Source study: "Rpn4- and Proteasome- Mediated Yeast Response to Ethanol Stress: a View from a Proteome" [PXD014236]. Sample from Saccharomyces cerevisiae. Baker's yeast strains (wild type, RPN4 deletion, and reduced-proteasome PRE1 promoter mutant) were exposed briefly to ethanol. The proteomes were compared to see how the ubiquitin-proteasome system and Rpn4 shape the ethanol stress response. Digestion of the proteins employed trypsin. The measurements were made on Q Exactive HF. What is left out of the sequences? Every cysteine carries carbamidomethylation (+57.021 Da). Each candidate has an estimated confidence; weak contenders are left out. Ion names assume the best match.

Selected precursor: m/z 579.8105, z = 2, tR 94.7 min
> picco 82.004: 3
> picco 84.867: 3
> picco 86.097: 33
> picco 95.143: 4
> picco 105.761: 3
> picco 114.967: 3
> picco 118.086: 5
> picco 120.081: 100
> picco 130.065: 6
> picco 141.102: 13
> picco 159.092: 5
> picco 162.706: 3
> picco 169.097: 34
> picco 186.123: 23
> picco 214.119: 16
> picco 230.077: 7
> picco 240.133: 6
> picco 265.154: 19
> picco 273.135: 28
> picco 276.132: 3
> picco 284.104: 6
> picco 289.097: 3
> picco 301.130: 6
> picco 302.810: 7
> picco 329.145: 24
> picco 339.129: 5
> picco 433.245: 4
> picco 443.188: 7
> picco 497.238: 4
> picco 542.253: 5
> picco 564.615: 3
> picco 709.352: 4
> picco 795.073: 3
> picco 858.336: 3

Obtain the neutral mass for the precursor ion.
M = (m/z − 1.00728) × 2 = 1157.606 Da.

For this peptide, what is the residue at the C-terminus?
Valine, V.

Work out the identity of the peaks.
y1 +V: 118.09
y2 +F: 265.15
y4 +PA: 433.25
b2 +NV: 214.12
b4 +ND: 443.19
b5 +V: 542.25
b7-NH3: 709.35
a2: 186.12
internal AP-CO: 141.10
internal AP: 169.10
internal ND: 230.08
internal APA: 240.13
internal VND: 329.15
imm L/I: 86.10
imm F: 120.08

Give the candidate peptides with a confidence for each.
NVNDVIAPAFV (very strong, 99%)

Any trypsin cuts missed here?
No, none.

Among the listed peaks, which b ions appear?
b2, b4 and b5.